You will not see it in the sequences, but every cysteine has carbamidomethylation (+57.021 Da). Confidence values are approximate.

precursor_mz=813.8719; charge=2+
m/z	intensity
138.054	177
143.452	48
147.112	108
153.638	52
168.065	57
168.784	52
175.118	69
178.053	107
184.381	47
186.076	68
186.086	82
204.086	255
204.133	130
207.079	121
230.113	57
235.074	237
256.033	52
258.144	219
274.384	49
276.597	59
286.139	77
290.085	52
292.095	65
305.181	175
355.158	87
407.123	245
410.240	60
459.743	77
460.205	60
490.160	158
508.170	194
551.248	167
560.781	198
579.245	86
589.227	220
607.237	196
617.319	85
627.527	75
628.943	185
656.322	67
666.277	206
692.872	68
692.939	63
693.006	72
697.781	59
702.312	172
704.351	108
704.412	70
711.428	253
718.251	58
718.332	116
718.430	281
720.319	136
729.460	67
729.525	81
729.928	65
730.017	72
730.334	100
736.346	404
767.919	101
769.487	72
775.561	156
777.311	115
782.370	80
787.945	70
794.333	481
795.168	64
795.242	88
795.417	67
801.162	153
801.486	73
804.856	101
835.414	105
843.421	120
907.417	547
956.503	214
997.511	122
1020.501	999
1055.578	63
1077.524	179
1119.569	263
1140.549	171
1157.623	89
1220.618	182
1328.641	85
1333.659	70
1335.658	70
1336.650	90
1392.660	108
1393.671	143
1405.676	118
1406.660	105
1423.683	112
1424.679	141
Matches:
1) M[+15.9949]SGDTVLIQDAM[+15.9949]GEK: very strong, 99%
Mods: oxidation on M1 and oxidation on M12
Monoisotopic mass: 1625.7277 Da
Precursor mass error: +1.0 ppm
Matched intensity: 46%
Observed mass: 1625.729 Da
What each peak is: 147.112: y1, 207.079: a2, 235.074: b2, 258.144: y2-H2O, 292.095: b3, 407.123: b4, 490.160: b5-H2O, 508.170: b5, 551.248: y5, 579.245: a6, 589.227: b6-H2O, 607.237: b6, 656.322: b7-CH4SO, 666.277: y6, 702.312: b7-H2O, 720.319: b7, 730.334: y7-CH4SO, 777.311: y7-NH3, 794.333: y7, 843.421: y8-CH4SO, 907.417: y8, 956.503: y9-CH4SO, 1020.501: y9, 1119.569: y10, 1220.618: y11, 1392.660: y13, 1393.671: y13 isotope

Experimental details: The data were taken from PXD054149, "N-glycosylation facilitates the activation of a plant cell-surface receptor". The sample derives from Arabidopsis thaliana. Recorded for this sample: material: seedlings, MIK2-HA gel band; genotype: 35S::MIK2-HA overexpression; time: 2 weeks; medium: 1/2 MS plates; extract: anti-HA immunoprecipitation, in-gel trypsin digest. Proteolysis was carried out with trypsin. The peptide ions were fragmented by HCD; the mass spectrometer was Orbitrap Fusion Lumos.